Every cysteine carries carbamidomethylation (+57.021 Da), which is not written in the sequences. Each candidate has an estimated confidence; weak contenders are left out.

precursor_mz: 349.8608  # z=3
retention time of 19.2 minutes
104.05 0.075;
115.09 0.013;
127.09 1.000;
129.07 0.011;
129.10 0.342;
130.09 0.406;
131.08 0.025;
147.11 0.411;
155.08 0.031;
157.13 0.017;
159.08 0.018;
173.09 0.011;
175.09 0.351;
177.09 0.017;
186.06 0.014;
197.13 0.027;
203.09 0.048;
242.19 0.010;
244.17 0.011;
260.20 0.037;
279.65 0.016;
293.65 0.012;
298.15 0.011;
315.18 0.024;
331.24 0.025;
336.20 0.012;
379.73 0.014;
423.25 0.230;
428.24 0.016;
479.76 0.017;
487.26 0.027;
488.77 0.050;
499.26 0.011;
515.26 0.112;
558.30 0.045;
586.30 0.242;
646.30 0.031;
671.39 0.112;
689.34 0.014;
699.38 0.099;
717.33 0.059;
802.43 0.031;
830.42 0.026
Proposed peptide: AMSARAEAIK - 0.99
Modified residues: none
Calculated mass: 1046.5543 Da
Explained intensity: 52%
Protein match: Large ribosomal subunit protein eL29 (RPL29, P47914)
Organism: Homo sapiens
Measured neutral mass: 1046.561 Da
Stretches of unproven order: A4-E7
Annotation:
immonium M	104.05
y1-H2O	129.10
y1-NH3	130.09
internal SA-CO	131.08
y1	147.11
internal SA	159.08
a2	175.09
b2	203.09
y2-H2O	242.19
y2	260.20
internal SAR	315.18
y3	331.24
y7^2+	379.73
y8^2+	423.25
y9-H2O^2+	479.76
y9^2+	488.77
a7	689.34
b7	717.33

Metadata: Sample origin: Homo sapiens. Experimental condition: method: Q Exactive, LC-MS/MS. Enzymatic digestion was performed using trypsin. Spectra were acquired by HCD fragmentation.